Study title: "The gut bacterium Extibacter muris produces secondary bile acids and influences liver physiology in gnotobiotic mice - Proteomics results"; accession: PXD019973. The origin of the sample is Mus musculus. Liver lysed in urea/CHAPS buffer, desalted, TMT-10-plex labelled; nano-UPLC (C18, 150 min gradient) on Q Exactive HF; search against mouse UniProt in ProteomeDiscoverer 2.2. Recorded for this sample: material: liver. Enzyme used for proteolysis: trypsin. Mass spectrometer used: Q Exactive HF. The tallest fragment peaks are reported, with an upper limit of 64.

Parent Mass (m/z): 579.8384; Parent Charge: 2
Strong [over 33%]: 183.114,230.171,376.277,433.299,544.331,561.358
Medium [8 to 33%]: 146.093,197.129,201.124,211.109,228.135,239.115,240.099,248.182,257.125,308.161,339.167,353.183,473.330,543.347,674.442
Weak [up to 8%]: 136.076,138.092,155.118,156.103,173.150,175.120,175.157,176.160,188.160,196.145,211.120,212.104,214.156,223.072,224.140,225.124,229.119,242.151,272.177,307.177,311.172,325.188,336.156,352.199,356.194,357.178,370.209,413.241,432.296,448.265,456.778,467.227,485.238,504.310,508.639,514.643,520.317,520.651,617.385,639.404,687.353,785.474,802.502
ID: EVQQLQGK(tmt)
How sure: 0.99
Modifications: a TMT 6/10/11-plex tag on K8
Calculated monoisotopic mass: 1157.6607 Da
Matched intensity: 64%
Cleavages seen: 6 of 7
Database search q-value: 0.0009
Protein match: Ribosome-binding protein 1 (Rrbp1, Q99PL5)
Stretches of unproven order: E1-V2
Peak labels: 376.28 is y_1, 433.30 is y_2, 561.36 is y_3, 674.44 is y_4, 802.50 is y_5, 229.12 is b_2, 357.18 is b_3, 485.24 is b_4, 543.35 is y_3-H2O, 544.33 is y_3-NH3, 785.47 is y_5-NH3, 211.11 is b_2-H2O, 339.17 is b_3-H2O, 467.23 is b_4-H2O, 201.12 is a_2, 214.16 is internal QL-CO, 228.14 is internal VQ, 242.15 is internal QL, 257.13 is internal QQ, 356.19 is internal VQQ, 370.21 is internal QQL, 230.17 is tag ion